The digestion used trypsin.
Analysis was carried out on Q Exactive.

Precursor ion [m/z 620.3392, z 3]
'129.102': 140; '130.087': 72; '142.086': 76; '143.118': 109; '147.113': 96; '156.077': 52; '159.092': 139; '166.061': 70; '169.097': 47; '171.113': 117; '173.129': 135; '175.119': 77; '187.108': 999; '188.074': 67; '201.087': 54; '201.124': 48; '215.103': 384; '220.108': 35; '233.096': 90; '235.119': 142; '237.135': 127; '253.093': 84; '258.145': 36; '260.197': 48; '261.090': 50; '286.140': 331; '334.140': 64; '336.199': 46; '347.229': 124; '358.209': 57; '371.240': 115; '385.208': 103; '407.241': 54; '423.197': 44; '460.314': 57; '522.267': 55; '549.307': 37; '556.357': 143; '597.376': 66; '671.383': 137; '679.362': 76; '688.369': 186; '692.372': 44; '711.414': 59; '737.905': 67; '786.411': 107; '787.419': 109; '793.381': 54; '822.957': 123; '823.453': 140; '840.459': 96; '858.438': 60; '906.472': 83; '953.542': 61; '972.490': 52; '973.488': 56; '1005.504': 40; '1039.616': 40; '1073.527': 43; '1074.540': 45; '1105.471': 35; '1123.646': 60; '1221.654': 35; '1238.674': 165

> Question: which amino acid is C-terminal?
Residue: lysine (K).

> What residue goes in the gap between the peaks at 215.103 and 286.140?
Observed difference: 71.037. Matching residue: alanine (A). Residue mass: 71.037.

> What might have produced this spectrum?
{"DVAVVHN[Deamidated]GIIENHLSLK": "secure, 99%"}

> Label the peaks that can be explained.
147.11 -> y1 +K; 260.20 -> y2 +L; 347.23 -> y3 +S; 460.31 -> y4 +L; 597.38 -> y5 +H; 711.41 -> y6 +N; 840.46 -> y7 +E; 953.54 -> y8 +I; 1123.65 -> y10 +GI; 1238.67 -> y11 +N[Deamidated]; 688.37 -> y12²⁺ +H; 737.91 -> y13²⁺ +V; 822.96 -> y15²⁺ +AV; 215.10 -> b2 +DV; 286.14 -> b3 +A; 385.21 -> b4 +V; 793.38 -> b8; 906.47 -> b9 +I; 129.10 -> y1-H2O; 130.09 -> y1-NH3; 1221.65 -> y11-NH3; 679.36 -> y12-H2O²⁺; 187.11 -> a2; 258.15 -> a3; 143.12 -> VA-CO internal; 171.11 -> VA internal; 173.13 -> LS-CO internal; 201.12 -> LS internal; 237.14 -> VH internal; 253.09 -> HN[Deamidated] internal; 407.24 -> AVVH internal; 423.20 -> HN[Deamidated]GI internal; 823.45 -> y15²⁺ 13C

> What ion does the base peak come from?
m/z 187.108 corresponds to a2, i.e. the first 2 residues (DV), charge 1+, minus CO.

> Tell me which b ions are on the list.
b2, b3, b4, b8 and b9.